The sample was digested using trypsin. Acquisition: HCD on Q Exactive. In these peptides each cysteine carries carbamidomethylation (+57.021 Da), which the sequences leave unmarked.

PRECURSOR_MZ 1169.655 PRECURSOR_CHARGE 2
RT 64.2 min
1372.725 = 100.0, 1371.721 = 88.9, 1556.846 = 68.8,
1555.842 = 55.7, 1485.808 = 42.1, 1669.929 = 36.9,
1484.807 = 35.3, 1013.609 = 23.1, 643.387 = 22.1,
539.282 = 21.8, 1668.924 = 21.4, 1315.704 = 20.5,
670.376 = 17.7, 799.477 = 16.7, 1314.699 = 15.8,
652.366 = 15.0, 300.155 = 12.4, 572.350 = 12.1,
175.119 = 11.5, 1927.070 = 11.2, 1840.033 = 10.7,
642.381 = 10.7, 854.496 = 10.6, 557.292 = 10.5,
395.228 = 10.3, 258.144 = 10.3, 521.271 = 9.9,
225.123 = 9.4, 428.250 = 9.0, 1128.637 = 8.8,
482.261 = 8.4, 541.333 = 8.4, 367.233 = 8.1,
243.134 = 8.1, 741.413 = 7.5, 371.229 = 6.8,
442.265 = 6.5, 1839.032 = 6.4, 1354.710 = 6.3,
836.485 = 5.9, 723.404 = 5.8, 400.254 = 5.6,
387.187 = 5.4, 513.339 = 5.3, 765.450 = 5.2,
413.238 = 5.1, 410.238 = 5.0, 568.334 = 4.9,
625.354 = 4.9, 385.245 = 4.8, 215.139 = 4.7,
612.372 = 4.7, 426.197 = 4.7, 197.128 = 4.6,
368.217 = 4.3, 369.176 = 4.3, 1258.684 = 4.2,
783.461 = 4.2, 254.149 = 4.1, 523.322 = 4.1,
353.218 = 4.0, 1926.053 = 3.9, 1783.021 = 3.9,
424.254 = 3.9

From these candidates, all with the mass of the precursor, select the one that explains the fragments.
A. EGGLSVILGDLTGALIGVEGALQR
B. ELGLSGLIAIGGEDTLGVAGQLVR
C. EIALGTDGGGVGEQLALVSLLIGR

Select B (ELGLSGLIAIGGEDTLGVAGQLVR). The b and y ions that match come to 1 for A, 20 for B and 2 for C.

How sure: 0.99
Annotation: 175.119 is y1 | 572.350 is y5 | 643.387 is y6 | 799.477 is y8 | 1013.609 is y10 | 1128.637 is y11 | 1314.699 is y13 | 1371.721 is y14 | 1484.807 is y15 | 1555.842 is y16 | 1668.924 is y17 | 1839.032 is y19 | 1926.053 is y20 | 243.134 is b2 | 300.155 is b3 | 413.238 is b4 | 557.292 is b6 | 670.376 is b7 | 783.461 is b8 | 854.496 is b9 | 225.123 is b2-H2O | 395.228 is b4-H2O | 482.261 is b5-H2O | 539.282 is b6-H2O | 652.366 is b7-H2O | 765.450 is b8-H2O | 836.485 is b9-H2O | 215.139 is a2 | 385.245 is a4 | 642.381 is a7 | 258.144 is int. GLS | 371.229 is int. LGLS | 387.187 is int. DTLG | 1315.704 is y13 13C | 1372.725 is y14 13C | 1485.808 is y15 13C | 1556.846 is y16 13C | 1669.929 is y17 13C | 1840.033 is y19 13C